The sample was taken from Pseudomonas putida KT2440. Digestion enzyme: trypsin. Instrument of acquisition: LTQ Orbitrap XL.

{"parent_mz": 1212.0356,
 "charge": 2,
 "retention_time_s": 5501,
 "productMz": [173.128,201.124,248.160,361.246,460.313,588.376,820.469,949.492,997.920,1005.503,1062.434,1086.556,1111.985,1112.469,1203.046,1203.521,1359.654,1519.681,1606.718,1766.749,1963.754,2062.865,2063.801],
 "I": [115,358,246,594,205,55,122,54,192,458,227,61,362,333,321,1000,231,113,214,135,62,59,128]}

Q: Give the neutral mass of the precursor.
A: First m/z − 1.00728, then × 2: 2422.057 Da.

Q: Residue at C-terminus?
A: Lysine, i.e. K.

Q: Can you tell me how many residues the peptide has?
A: The peptide is 21 residues long.

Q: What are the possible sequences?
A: TVVENNC[Carbamidomethyl]SC[Carbamidomethyl]GSEHETMQVLTK (confidence 0.99)

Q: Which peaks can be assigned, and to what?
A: 173.128 -> a2; 201.124 -> b2; 248.160 -> y2; 361.246 -> y3; 460.313 -> y4; 588.376 -> y5; 820.469 -> y7; 949.492 -> y8; 997.920 -> y17(2+); 1062.434 -> y18(2+); 1086.556 -> y9; 1111.985 -> y19(2+); 1203.046 -> p-H2O(2+); 1203.521 -> p-NH3(2+); 1359.654 -> y12; 1519.681 -> y13; 1606.718 -> y14; 1766.749 -> y15; 1963.754 -> b17; 2062.865 -> b18

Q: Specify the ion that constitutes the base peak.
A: You are looking at p-NH3(2+) at m/z 1203.521, which corresponds to the whole peptide after loss of ammonia.

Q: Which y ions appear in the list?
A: y2, y3, y4, y5, y7, y8, y9, y12, y13, y14, y15, y17, y18 and y19.

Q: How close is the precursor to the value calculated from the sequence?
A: A theoretical m/z of 1212.0354 puts the error at +0.1 ppm.